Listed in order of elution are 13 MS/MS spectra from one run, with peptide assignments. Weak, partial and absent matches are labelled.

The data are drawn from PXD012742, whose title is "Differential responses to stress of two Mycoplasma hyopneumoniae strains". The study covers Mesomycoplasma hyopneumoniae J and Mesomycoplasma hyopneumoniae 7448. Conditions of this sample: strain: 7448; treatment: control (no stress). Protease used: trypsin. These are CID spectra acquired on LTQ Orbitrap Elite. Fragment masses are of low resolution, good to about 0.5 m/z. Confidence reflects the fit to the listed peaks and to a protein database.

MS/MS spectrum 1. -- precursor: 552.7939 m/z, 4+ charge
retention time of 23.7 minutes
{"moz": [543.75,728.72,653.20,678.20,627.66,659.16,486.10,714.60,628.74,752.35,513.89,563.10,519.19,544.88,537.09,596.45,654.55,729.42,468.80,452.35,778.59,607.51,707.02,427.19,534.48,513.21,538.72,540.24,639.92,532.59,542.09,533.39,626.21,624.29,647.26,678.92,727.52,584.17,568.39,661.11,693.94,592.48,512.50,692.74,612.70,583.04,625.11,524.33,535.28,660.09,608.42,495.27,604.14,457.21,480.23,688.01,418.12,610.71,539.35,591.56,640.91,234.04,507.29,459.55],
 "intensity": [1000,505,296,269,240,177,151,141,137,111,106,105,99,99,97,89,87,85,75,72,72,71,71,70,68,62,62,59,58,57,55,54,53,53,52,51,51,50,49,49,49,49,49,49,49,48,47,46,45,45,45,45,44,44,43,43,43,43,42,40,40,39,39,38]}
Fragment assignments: y(9)++ = 513.89, y(11)++ = 627.66, b(5) = 653.20, b(17)+++ = 659.16, y(12)++ = 678.20, y(6) = 727.52, y(13)++ = 728.72, b(6) = 752.35
Potential peptides:
1. RFEGYVTTEVLEGHLKN(deam)SK	75%
2. RFEGYVTTEVLEGHLKNSK with an M+1 precursor	5%
Protein match: Putative thioredoxin (MHJ_0380, Q4A9V3)

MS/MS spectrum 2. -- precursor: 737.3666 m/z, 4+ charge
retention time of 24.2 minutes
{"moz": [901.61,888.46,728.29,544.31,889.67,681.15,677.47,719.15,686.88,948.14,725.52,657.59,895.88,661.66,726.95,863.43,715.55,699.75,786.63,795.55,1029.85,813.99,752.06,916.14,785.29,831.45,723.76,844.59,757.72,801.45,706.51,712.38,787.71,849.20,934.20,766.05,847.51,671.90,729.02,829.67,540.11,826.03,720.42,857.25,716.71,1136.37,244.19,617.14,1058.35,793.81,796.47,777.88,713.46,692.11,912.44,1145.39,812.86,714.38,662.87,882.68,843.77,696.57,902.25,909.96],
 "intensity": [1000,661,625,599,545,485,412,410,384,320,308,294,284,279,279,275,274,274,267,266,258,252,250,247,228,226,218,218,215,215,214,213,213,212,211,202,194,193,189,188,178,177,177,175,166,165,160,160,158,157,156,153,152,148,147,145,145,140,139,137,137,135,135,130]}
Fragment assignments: y(2) = 244.19, y(5) = 544.31, y(6) = 657.59, b(17)+++ = 686.88, b(6) = 715.55, b(6) isotope = 716.71, y(8) = 831.45, y(9) = 888.46, b(24)+++ = 901.61, b(15)++ = 912.44, y(24)+++ = 916.14, y(17)++ or b(25)+++ = 934.20, b(16)++ = 948.14, b(17)++ = 1029.85, b(18)++ = 1058.35, b(20)++ = 1145.39
Potential peptides:
1. SLNEDRINHPDKYLQAYGSSIGQDPK with an M+1 precursor	65%
2. SLNEDRINHPDKYLQ(deam)AYGSSIGQDPK	5%
3. SLN(deam)EDRINHPDKYLQAYGSSIGQDPK	5%
4. SLNEDRIN(deam)HPDKYLQAYGSSIGQDPK	5%

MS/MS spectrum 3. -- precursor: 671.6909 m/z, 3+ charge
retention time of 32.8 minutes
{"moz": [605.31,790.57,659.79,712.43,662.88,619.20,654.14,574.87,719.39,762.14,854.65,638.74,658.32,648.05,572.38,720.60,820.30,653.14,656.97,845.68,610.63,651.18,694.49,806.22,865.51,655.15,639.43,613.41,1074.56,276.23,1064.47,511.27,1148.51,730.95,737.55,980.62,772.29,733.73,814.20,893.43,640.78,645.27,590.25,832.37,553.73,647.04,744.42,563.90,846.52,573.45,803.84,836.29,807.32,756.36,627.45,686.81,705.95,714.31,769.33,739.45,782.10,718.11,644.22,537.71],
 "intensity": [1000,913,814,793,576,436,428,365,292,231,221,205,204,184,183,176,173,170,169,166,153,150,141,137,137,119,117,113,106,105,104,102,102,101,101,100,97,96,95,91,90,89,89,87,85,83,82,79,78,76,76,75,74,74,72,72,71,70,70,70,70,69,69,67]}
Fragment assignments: y(5) = 572.38, y(5) isotope = 573.45, y(11)++ = 574.87, b(6) = 590.25, y(17)+++ = 619.20, y(12)++ or b(13)-H2O++ = 638.74, b(13)++ = 648.05, y(13)++ = 712.43, y(6) = 719.39, b(7) = 737.55, y(14)++ = 762.14, b(15)-H2O++ = 769.33, y(15)++ = 790.57, y(7) = 806.22, y(7) isotope = 807.32, y(16)++ = 854.65, b(8) = 865.51, y(8) = 893.43, y(9) = 980.62, y(11) = 1148.51
Potential peptides:
1. GTFQGVFKPASSSFNPLTK	99%
PTMs: none
Monoisotopic mass: 2012.0367 Da
Protein match: Viral histone-like protein (himA, Q4AAR0)

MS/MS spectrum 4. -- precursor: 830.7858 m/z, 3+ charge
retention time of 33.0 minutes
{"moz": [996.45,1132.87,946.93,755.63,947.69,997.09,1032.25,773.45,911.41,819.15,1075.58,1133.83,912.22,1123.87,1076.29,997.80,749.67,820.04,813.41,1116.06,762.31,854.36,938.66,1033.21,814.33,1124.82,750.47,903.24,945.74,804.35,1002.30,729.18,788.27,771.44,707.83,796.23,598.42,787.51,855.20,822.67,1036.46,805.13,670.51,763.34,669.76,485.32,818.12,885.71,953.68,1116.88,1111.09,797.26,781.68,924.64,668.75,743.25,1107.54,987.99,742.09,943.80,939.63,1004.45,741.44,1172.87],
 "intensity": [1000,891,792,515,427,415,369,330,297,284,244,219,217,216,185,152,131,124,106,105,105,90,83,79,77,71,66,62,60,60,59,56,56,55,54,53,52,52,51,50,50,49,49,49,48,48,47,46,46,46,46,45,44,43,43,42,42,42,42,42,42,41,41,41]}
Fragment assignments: b(6) = 598.42, y(21)+++ = 755.63, y(13)++ = 762.31, y(14)++ = 819.15, b(9) or y(15)++ = 854.36, y(16)++ = 911.41, y(17)++ = 946.93, y(8) = 953.68, y(18)++ = 996.45, y(19)++ = 1032.25, y(20)++ = 1075.58, b(21)++ = 1116.06, y(21)++ = 1132.87
Potential peptides:
1. LINSAVANAIN(deam)NHGFEHSNLIIK	40%
2. LINSAVANAINN(deam)HGFEHSNLIIK	35%
3. LINSAVANAINNHGFEHSN(deam)LIIK	10%
4. LINSAVAN(deam)AINNHGFEHSNLIIK	5%
Protein match: Large ribosomal subunit protein uL22 (rplV, Q4AAE5)

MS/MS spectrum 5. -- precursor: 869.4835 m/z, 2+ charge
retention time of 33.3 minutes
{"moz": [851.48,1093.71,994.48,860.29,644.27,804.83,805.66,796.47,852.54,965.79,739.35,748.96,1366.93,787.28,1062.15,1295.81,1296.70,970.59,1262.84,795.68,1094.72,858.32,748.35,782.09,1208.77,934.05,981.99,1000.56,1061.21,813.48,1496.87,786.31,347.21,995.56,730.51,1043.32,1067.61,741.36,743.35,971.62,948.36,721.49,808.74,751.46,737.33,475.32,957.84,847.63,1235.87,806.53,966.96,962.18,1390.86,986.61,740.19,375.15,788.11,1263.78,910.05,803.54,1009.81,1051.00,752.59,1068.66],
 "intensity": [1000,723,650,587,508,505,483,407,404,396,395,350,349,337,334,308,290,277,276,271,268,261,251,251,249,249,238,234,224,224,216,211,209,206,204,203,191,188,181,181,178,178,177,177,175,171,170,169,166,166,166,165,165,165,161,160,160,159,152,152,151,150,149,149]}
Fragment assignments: y(3) = 347.21, y(4) = 475.32, b(6) = 644.27, b(7) = 743.35, y(6) = 751.46, y(7)-H2O = 847.63, precursor-H2O++ = 860.29, b(9) = 986.61, y(8) = 994.48, y(8) isotope = 995.56, y(9) = 1093.71, y(9) isotope = 1094.72, y(10) = 1208.77, b(11) = 1262.84, b(11) isotope = 1263.78, y(11) = 1295.81, y(11) isotope = 1296.70, y(12) = 1366.93, b(12) = 1390.86
Potential peptides:
1. KIEASDVENYIKSLK with an M+1 precursor	99%
PTMs: none
Monoisotopic mass: 1735.9356 Da
Protein match: Dihydrolipoamide acetyltransferase (pdhC, Q4A9I2)

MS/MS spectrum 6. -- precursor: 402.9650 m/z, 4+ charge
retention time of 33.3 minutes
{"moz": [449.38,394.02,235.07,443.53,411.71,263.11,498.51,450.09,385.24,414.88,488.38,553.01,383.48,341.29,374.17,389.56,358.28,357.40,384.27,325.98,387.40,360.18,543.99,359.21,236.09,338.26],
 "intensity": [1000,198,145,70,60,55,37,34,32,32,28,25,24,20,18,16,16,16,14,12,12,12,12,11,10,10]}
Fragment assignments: a(2) = 235.07, b(2) = 263.11, y(6)++ = 414.88, y(10)+++ = 449.38, y(7)++ = 488.38, y(8)++ = 553.01
Potential peptides:
1. DFLKEFNKTFYR with an M+1 precursor	98%
PTMs: none
Monoisotopic mass: 1606.8144 Da
Protein match: Putative adhesin like-protein P146 (MHJ_0663, Q4A925)

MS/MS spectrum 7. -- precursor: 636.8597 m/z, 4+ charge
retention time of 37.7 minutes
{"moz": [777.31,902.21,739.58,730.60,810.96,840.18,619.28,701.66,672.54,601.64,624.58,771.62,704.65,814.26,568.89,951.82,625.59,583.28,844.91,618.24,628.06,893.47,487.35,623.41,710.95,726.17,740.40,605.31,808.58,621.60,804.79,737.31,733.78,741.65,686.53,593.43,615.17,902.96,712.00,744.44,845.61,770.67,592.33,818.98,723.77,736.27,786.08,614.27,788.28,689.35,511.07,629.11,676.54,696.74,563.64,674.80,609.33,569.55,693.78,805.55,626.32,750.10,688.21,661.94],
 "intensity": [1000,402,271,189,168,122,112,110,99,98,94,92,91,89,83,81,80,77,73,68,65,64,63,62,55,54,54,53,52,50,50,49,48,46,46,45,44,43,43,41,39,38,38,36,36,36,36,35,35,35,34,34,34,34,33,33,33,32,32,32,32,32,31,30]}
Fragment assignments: y(17)+++ = 672.54, y(12)++ = 730.60, y(19)+++ = 739.58, y(20)+++ = 777.31, y(21)+++ = 810.96, y(15)++ = 902.21, y(16)++ = 951.82
Potential peptides:
1. LTLSNLVNNDPNYKIEDLKVIK with an M+1 precursor	35%
2. LTLSNLVNN(deam)DPNYKIEDLKVIK	25%
3. LTLSNLVNNDPN(deam)YKIEDLKVIK	25%
4. LTLSNLVN(deam)NDPNYKIEDLKVIK	10%
Protein match: Putative P216 surface protein (MHJ_0493, Q4A9J2)

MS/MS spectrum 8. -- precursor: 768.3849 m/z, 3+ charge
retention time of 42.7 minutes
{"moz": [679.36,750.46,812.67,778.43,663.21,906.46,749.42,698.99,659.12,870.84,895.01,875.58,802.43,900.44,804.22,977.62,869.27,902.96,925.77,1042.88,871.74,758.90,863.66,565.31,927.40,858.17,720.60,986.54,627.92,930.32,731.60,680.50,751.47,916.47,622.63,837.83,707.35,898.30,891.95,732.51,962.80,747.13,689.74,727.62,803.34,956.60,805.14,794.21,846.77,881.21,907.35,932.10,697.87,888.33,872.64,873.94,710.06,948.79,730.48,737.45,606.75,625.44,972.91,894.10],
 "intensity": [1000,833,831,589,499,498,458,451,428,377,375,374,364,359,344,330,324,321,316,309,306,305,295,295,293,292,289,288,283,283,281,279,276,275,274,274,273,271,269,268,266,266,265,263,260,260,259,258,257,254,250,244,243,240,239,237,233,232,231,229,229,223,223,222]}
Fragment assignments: y(4) = 565.31, b(10)++ = 606.75, y(11)++ = 659.12, b(11)++ = 663.21, y(5) = 679.36, y(5) isotope = 680.50, b(12)++ = 698.99, b(6)-NH3 or y(12)-H2O++ = 707.35, y(6) = 778.43, b(14)++ = 812.67, y(7) = 906.46, y(7) isotope = 907.35, y(8) = 977.62, b(8) = 986.54, y(17)++ = 1042.88
Potential peptides:
1. FASDFRFDPELAQVNINYR with an M+1 precursor	99%
PTMs: none
Monoisotopic mass: 2301.1178 Da
Protein match: DNA polymerase III beta subunit (dnaN, Q4AAU7)

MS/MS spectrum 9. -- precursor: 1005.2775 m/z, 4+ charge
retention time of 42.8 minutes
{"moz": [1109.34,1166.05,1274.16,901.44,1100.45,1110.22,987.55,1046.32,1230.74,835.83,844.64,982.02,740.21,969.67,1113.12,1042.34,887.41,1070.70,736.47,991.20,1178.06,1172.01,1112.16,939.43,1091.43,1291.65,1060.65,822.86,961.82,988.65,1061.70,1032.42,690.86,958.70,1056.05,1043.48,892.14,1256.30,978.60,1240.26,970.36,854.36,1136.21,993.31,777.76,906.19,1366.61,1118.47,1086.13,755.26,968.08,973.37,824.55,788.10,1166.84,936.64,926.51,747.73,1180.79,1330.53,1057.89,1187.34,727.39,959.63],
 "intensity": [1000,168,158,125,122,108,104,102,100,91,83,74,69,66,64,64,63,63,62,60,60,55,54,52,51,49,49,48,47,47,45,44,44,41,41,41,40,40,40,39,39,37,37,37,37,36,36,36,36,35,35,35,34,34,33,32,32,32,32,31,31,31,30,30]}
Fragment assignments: b(14)++ = 844.64, b(15)++ = 901.44, y(22)-H2O++ = 1100.45, y(22)++ = 1109.34, y(23)++ = 1166.05, b(10) or y(24)++ = 1230.74, y(25)++ = 1274.16
Potential peptides:
1. ELDLNQKLIYQLSELPGTSTQ(deam)ASSGSSPQAEQIKEVK	30%
2. ELDLNQKLIYQLSELPGTSTQASSGSSPQ(deam)AEQIKEVK	15%
3. ELDLNQKLIYQLSELPGTSTQASSGSSPQAEQIKEVK with an M+1 precursor	15%
4. ELDLNQKLIYQLSELPGTSTQASSGSSPQAEQ(deam)IKEVK	10%

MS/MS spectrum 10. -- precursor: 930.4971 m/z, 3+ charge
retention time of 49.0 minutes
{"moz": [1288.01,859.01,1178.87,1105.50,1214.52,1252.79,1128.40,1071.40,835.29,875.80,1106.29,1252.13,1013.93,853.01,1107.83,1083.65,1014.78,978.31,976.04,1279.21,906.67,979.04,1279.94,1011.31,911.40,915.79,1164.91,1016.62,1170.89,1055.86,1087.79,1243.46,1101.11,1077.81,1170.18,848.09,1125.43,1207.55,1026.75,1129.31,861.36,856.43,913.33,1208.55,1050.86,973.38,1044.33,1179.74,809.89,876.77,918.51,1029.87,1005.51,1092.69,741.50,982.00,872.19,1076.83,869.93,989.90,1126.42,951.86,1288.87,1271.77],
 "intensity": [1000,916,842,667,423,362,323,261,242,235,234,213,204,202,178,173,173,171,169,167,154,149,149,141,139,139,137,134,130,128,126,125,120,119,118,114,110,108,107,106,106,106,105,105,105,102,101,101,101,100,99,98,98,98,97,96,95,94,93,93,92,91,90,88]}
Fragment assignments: none made
Potential peptides: no confident match

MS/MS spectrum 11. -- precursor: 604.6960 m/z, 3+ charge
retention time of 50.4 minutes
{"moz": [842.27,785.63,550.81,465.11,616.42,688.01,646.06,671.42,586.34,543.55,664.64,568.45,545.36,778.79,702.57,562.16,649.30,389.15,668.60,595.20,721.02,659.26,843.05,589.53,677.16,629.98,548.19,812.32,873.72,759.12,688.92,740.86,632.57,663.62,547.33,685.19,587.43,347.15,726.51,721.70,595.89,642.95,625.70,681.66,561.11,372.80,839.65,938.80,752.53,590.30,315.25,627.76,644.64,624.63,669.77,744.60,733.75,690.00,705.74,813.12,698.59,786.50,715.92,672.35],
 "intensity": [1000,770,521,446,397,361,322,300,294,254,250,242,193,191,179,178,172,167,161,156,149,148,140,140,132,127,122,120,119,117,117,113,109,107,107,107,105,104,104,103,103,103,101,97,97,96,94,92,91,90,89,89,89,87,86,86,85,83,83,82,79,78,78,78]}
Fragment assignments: y(10)++ = 543.55, y(5) = 545.36, y(6) = 616.42, y(12)++ = 664.64, a(6) = 698.59, y(13)++ = 721.02, b(6) or y(7)-H2O = 726.51, y(7) = 744.60, y(14)++ = 785.63, b(7) = 839.65, y(15)++ = 842.27
Potential peptides:
1. KLEILEIVEKAAEIGR with an M+1 precursor	99%
PTMs: none
Monoisotopic mass: 1810.0564 Da
Protein match: XAA-PRO aminopeptidase (pepP, Q4A768)

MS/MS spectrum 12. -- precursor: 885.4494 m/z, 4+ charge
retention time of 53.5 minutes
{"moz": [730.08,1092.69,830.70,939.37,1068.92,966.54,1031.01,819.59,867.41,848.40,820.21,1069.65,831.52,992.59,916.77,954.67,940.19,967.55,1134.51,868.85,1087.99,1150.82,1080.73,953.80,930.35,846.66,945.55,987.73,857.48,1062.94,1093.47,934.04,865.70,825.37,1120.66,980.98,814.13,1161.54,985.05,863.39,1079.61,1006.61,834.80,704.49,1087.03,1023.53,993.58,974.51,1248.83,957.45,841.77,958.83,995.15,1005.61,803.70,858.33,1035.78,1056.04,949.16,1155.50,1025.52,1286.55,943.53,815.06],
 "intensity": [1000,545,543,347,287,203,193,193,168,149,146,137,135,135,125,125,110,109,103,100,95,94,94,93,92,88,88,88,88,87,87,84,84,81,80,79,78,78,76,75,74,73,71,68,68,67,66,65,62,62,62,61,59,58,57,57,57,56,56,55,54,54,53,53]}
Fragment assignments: y(6) = 704.49, y(7) = 819.59, y(14)++ = 830.70, y(23)+++ = 916.77, b(16)++ = 939.37, b(24)+++ = 945.55, y(8) = 966.54, y(8) isotope = 967.55, y(28)+++ = 1092.69, y(10) = 1150.82
Potential peptides:
1. FNANDDLPKSLFEQ(deam)KEPHFQAIFDSILSER with an M+2 precursor	35%
2. FNANDDLPKSLFEQKEPHFQAIFDSILSER with an M+3 precursor	20%
3. FNANDDLPKSLFEQKEPHFQ(deam)AIFDSILSER with an M+2 precursor	20%
4. FN(deam)ANDDLPKSLFEQKEPHFQAIFDSILSER with an M+2 precursor	5%
Protein match: Large ribosomal subunit protein uL4 (rplD, Q4AAE1)

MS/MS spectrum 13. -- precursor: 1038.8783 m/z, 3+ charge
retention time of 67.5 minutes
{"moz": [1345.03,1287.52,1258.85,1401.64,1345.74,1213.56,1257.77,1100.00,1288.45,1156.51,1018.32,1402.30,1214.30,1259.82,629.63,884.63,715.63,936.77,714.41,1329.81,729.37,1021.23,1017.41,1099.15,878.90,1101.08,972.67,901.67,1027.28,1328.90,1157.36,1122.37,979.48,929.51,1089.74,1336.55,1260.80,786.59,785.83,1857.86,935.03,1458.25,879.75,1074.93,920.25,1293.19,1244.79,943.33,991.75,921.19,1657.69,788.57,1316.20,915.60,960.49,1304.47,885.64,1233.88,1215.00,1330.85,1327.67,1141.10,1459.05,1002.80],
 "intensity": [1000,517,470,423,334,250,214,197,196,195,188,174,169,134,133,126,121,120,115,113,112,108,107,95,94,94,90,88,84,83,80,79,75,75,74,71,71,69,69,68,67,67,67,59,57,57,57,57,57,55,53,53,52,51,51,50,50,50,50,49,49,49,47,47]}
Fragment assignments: y(11)++ = 629.63, y(6) = 714.41, y(13)++ = 729.37, y(14)++ = 785.83, y(16)++ = 878.90, y(8) = 884.63, y(8) isotope = 885.64, b(16)++ = 929.51, y(18)++ = 1017.41, y(19)++ = 1099.15, y(20)++ = 1156.51, y(21)++ = 1213.56, b(10) = 1244.79, y(11) = 1257.77, y(22)++ = 1287.52, y(12) = 1328.90, y(23)++ = 1345.03, y(24)++ = 1401.64, b(16) = 1857.86
Potential peptides:
1. LSLLDFNN(deam)YYDGEIKAPEFGLPLFLPK	35%
2. LSLLDFN(deam)NYYDGEIKAPEFGLPLFLPK	15%